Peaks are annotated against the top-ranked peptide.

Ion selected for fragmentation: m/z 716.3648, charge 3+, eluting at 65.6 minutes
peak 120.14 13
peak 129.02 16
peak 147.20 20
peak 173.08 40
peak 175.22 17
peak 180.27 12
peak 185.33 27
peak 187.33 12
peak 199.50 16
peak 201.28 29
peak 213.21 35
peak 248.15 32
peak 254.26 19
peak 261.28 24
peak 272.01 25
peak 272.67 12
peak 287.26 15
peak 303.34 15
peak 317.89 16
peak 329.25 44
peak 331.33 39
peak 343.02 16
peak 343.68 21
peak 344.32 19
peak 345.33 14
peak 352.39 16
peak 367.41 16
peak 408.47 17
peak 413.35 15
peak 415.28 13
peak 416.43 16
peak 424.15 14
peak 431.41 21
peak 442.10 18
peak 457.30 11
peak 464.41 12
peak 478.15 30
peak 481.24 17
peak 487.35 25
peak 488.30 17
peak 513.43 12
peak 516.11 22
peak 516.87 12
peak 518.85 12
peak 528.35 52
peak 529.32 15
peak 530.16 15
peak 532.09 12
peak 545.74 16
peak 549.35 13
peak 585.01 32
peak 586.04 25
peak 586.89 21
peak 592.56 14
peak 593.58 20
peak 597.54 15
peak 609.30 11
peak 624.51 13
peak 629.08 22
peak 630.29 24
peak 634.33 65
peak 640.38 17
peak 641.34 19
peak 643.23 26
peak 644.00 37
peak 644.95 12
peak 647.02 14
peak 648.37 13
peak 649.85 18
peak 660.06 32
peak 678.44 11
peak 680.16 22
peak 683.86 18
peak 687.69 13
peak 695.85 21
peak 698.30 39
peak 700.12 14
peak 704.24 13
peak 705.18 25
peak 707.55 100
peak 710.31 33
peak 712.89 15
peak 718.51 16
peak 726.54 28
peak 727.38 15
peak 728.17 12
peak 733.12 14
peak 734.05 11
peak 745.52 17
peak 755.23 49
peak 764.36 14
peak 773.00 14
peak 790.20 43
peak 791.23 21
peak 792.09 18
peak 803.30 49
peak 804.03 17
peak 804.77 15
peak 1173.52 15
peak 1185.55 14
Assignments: y1 at 175.22, y2 at 303.34, y3 at 416.43, y4 at 487.35, y5 at 634.33, y7 at 790.20, y13(2+) at 687.69, b2 at 213.21, b14(2+) at 707.55, b6-H2O at 640.38, b6-NH3 at 641.34, b14-H2O(2+) at 698.30, parent-H2O(3+) at 710.31, y7 iso1 at 791.23
Candidate: VIESTQDLGNDLAGVM[Oxidation]ALQR selected as M+1 (highly likely)
Chemical formula: C89H152N26O33S; Calculated mass: 2145.0736 Da; Share of listed intensity explained: 21%; Observed mass: 2146.073 Da (M+1 peak); Residues whose order the peaks leave open: V1-I2, E3-D7, L8-A13

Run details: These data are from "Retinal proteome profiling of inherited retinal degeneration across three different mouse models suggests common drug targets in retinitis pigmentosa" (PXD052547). The biological source of the sample is Mus musculus. Sample details: material: retina; genotype: RhoP23H/WT heterozygous; health: retinitis pigmentosa model (autosomal dominant). Cleavage enzyme: trypsin. Acquired on Orbitrap Fusion Lumos with HCD. Fragments were measured at unit resolution, so match them within 0.5 m/z.